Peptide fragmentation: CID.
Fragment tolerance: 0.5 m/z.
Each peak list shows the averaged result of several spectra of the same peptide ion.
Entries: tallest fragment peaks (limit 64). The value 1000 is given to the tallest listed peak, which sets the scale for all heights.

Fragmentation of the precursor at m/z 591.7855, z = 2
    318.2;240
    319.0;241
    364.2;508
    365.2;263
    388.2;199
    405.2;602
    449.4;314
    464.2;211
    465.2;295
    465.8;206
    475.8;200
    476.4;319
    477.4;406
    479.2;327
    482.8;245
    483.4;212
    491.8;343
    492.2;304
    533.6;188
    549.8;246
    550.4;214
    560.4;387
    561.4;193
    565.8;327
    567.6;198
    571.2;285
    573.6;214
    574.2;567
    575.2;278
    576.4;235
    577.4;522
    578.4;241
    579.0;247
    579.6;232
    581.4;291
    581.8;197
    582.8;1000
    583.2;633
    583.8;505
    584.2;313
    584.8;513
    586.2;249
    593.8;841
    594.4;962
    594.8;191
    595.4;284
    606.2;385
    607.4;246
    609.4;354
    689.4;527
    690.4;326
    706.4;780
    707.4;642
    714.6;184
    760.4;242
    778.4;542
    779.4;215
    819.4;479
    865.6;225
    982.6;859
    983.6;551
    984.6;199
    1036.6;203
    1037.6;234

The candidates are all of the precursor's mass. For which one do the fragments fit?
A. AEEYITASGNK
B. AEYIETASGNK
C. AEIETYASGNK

The peptide is AEYIETASGNK (B). Tally of matched b and y ions: 12 for A, 15 for B and 9 for C.

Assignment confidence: very strong
Ion assignments: 318.2 y3; 364.2 b3; 388.2 y4-NH3; 405.2 y4; 476.4 y5; 477.4 b4; 491.8 y9^2+; 577.4 y6; 578.4 y6 isotope; 582.8 prec-H2O^2+; 606.2 b5; 706.4 y7; 760.4 b7-H2O; 778.4 b7; 779.4 b7 isotope; 819.4 y8; 865.6 b8; 982.6 y9; 983.6 y9 isotope; 1036.6 b10